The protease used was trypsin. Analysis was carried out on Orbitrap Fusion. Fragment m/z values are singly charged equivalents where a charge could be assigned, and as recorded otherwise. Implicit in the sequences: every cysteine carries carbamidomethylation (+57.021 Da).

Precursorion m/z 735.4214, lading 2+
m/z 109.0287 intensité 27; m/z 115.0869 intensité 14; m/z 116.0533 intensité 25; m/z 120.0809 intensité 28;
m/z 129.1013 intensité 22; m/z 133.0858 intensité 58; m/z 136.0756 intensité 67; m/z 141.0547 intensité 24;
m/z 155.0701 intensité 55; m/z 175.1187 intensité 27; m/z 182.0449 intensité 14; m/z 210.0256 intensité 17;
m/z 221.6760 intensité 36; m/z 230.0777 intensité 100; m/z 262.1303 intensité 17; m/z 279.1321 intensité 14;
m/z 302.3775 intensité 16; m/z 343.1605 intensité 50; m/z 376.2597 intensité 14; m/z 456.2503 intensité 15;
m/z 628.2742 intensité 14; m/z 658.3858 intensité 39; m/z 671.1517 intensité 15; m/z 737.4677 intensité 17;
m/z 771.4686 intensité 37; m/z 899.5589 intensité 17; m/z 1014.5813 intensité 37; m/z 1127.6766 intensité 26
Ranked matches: {"DNLLDKLGALLER": "99%"}
Calculated monoisotopic mass: 1468.8249 Da; Precursor mass error: +2.2 ppm; Bond coverage: 7 of 12; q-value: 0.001; Precursor neutral mass: 1468.828 Da; Order taken from the database: D1-N2, G8-E12
Annotated peaks:
175.12: y1
230.08: b2
343.16: b3
456.25: b4
658.39: y6
771.47: y7
899.56: y8
1014.58: y9
1127.68: y10